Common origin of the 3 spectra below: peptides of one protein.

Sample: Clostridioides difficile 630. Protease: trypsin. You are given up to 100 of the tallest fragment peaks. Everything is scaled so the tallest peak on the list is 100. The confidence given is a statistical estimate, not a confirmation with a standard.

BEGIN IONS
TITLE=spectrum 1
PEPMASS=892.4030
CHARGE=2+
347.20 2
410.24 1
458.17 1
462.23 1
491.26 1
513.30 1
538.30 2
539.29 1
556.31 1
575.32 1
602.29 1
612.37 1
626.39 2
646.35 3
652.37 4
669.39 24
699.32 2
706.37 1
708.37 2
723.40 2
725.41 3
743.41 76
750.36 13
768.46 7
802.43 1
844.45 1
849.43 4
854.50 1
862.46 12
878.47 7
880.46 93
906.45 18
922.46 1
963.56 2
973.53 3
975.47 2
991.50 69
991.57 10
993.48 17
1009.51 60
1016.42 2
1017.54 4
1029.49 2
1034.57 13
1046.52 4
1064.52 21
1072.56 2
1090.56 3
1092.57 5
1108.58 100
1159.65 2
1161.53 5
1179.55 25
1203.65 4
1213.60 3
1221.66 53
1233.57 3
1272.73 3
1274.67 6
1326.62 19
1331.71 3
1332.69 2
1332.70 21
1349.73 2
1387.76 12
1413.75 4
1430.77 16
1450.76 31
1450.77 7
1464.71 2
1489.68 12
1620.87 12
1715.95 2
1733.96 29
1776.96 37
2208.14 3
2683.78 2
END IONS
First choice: MYYFDASGVMQTGWK
Confidence: 99%
Other contenders: none close
Fragment annotation: {"491.26": "y4", "750.36": "y6 +MQ", "849.43": "y7 +V", "906.45": "y8 +G", "993.48": "y9 +S", "1064.52": "y10 +A", "1179.55": "y11 +D", "1326.62": "y12 +F", "1489.68": "y13 +Y", "458.17": "b3 +MYY", "602.29": "y5-17", "975.47": "y9-18", "1046.52": "y10-18", "1161.53": "y11-18", "1016.42": "b9-18"}

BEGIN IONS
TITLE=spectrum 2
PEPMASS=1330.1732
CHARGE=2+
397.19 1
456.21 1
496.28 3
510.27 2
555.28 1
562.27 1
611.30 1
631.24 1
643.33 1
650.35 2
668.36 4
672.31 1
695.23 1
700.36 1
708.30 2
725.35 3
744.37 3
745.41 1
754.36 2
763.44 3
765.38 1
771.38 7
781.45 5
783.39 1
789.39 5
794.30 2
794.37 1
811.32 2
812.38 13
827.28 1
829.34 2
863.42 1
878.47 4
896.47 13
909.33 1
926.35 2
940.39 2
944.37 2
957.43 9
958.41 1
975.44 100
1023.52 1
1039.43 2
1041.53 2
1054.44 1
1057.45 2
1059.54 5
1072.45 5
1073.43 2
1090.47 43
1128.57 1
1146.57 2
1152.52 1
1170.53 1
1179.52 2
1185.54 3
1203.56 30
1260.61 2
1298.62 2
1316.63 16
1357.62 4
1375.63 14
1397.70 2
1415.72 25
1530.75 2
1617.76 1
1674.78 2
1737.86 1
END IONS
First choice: WLFDQVPVGSDVIIDYSNDSYVK
Confidence: 90%
Other contenders: none close
Fragment annotation: {"496.28": "y4", "611.30": "y5 +D", "725.35": "y6 +N", "812.38": "y7 +S", "975.44": "y8 +Y", "1090.47": "y9 +D", "1203.56": "y10 +I", "1316.63": "y11 +I", "1415.72": "y12 +V", "1530.75": "y13 +D", "1617.76": "y14 +S", "1674.78": "y15 +G", "562.27": "b4", "789.39": "b6 +QV", "794.37": "y7-18", "957.43": "y8-18", "958.41": "y8-17", "1072.45": "y9-18", "1073.43": "y9-17", "1185.54": "y10-18", "1298.62": "y11-18", "1397.70": "y12-18", "672.31": "b5-18", "771.38": "b6-18", "456.21": "internal PVGSD", "555.28": "internal PVGSDV"}

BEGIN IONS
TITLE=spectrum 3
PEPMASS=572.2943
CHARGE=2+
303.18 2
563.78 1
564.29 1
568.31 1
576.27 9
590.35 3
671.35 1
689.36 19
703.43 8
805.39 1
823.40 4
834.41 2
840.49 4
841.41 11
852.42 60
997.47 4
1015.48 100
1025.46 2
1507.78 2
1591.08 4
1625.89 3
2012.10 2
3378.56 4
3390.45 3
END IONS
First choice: KYYLGTDGAR
Confidence: 99%
Other contenders: none close
Fragment annotation: {"303.18": "y3 +GAR", "576.27": "y6 +GTD", "689.36": "y7 +L", "852.42": "y8 +Y", "1015.48": "y9 +Y", "568.31": "b4", "841.41": "b7 +GTD", "671.35": "y7-18", "834.41": "y8-18", "997.47": "y9-18", "823.40": "b7-18", "563.78": "p-17^2+", "564.29": "p-17^2+ 13C"}

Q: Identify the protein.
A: Cell wall protein cwp22 (cwp22, Q183E7).

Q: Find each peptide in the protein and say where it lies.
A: WLFDQVPVGSDVIIDYSNDSYVK (142-164), MYYFDASGVMQTGWK (206-220), KYYLGTDGAR (226-235).

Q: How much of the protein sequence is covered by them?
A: Coverage by residue: 48 of 644 (7%).